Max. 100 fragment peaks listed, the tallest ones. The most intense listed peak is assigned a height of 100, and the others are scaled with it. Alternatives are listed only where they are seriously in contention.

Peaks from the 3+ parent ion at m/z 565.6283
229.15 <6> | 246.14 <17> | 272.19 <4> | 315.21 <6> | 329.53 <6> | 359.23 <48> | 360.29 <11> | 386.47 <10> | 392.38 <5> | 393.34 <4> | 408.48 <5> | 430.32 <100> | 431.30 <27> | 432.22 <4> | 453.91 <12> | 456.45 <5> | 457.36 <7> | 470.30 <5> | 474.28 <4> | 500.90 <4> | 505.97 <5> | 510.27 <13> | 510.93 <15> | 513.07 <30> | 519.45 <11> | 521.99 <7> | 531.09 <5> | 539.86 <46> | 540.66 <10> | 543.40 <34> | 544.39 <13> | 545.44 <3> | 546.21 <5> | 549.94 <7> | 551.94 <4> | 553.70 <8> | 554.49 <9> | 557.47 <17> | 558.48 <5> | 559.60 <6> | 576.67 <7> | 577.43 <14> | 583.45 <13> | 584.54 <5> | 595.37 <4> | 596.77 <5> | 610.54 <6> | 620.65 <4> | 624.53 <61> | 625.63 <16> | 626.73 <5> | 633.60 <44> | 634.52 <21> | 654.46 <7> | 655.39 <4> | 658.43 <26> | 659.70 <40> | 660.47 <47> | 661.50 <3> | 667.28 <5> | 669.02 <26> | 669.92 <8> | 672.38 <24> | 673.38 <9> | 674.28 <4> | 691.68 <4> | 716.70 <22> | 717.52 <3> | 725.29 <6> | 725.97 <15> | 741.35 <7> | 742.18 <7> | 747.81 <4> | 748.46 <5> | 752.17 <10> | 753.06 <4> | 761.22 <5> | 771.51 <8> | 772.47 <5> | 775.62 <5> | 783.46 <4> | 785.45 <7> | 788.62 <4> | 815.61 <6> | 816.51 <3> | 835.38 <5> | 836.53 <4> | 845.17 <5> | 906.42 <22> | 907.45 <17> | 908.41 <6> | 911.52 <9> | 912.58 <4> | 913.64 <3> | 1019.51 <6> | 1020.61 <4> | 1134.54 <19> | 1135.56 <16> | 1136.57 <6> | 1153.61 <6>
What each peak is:
246.14 y2 +AR
359.23 y3 +L
430.32 y4 +A
543.40 y5 +I
658.43 y6 +D
771.51 y7 +L
386.47 y7++
457.36 y9++ +AA
783.46 y15++
519.45 b10++
633.60 b12++ +DI
669.02 b13++ +A
229.15 y2-NH3
835.38 b8-H2O
906.42 b9-H2O
453.91 b9-H2O++
1019.51 b10-H2O
510.27 b10-H2O++
1134.54 b11-H2O
624.53 b12-H2O++
752.17 b15-H2O++
360.29 y3 isotope
431.30 y4 isotope
544.39 y5 isotope
772.47 y7 isotope
1020.61 b10-H2O isotope
1135.56 b11-H2O isotope
Call: EADELSHAALDIALAR
Confidence: confident, 99%
Calculated mass: 1693.8635 Da
Error: -0.3 ppm
Matched intensity: 47%
Cleavages seen: 8 of 15
Measured neutral mass: 1693.863 Da
Order not fixed by the main ion series: A2-H7, A15-R16

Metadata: The analysed material came from Eubacterium limosum. Sample details: strain: ATCC 8486; material: cells; medium: defined medium with 50 mM proline betaine; treatment: growth substrate proline betaine. Digest: trypsin. Measured on Orbitrap Fusion. Fragment m/z values are accurate only to about 0.5.